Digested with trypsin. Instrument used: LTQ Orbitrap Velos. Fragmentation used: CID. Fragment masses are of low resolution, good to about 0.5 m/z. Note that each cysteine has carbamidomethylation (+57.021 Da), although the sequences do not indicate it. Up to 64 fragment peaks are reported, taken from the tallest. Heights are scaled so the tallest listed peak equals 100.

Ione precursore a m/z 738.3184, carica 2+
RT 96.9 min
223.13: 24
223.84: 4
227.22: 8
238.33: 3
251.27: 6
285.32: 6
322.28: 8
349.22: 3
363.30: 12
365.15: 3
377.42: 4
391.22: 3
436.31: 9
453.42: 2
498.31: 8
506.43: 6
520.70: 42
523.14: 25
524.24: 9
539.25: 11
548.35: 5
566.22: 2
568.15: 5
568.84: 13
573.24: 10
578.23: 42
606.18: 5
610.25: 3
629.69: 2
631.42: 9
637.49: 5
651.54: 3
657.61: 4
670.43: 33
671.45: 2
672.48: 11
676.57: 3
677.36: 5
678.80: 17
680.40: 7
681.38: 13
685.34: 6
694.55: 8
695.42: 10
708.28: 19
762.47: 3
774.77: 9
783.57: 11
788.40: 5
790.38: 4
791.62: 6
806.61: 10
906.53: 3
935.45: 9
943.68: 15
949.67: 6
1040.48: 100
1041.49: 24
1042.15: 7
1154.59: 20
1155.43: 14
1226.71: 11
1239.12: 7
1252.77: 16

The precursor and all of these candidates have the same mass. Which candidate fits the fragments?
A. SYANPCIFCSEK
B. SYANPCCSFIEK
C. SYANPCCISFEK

SYANPCIFCSEK, choice A. Matched ions (b and y): 14 for A, 10 for B and 10 for C.

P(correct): 0.99
Fragment matches:
y8 1040.48
y9++ 578.23
y8++ 520.70
y5 670.43
y4 523.14
a2 223.13
y8 isotope 1041.49
y9 1154.59
y7 943.68
y9 isotope 1155.43
y3 363.30
y6 783.57
b7 806.61
b4 436.31
b8-H2O 935.45
y4 isotope 524.24
b3 322.28
y4-NH3 506.43
b2 251.27
b7-H2O 788.40
y5 isotope 671.45